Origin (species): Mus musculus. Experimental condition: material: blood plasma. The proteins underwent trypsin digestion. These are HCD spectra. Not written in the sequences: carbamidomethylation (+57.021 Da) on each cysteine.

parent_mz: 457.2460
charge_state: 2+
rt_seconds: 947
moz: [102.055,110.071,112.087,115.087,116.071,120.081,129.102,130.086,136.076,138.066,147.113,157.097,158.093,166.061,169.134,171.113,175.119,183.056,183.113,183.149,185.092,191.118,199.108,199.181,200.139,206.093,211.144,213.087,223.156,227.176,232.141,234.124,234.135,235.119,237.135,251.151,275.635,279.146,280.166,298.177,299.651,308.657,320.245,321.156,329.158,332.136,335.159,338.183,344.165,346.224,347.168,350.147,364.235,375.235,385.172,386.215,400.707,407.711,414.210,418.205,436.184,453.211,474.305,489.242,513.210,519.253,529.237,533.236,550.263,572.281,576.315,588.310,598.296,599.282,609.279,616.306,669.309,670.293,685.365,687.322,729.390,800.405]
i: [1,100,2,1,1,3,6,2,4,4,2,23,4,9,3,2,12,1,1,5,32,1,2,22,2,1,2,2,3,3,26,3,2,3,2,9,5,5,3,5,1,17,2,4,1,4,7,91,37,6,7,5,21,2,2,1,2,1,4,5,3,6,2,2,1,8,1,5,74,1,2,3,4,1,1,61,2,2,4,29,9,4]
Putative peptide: IIHPDYR
Match confidence: near certain
Modifications: none
Formula: C42H64N12O11
Error: -4.7 ppm
Neutral mass: 912.477 Da
Order taken from the database: none
Assigned peaks: imm(H) (110.071) | imm(R-NH3) (112.087) | imm(Y) (136.076) | y(1)-NH3 (158.093) | y(1) (175.119) | int(PD-CO) (185.092) | a(2) (199.181) | int(PD) (213.087) | int(IH-CO) (223.156) | b(2) (227.176) | int(HP) (235.119) | int(IH) (251.151) | y(4)++ (275.635) | y(2)-NH3 (321.156) | y(5)-H2O++ (335.159) | y(2) (338.183) | y(5)++ (344.165) | b(3)-H2O (346.224) | int(HPD) (350.147) | b(3) (364.235) | y(6)++ (400.707) | y(3)-NH3 (436.184) | y(3) (453.211) | int(HPDY) (513.210) | y(4)-NH3 (533.236) | y(4) (550.263) | b(5) (576.315) | y(5)-H2O (669.309) | y(5)-NH3 (670.293) | y(5) (687.322) | y(6) (800.405)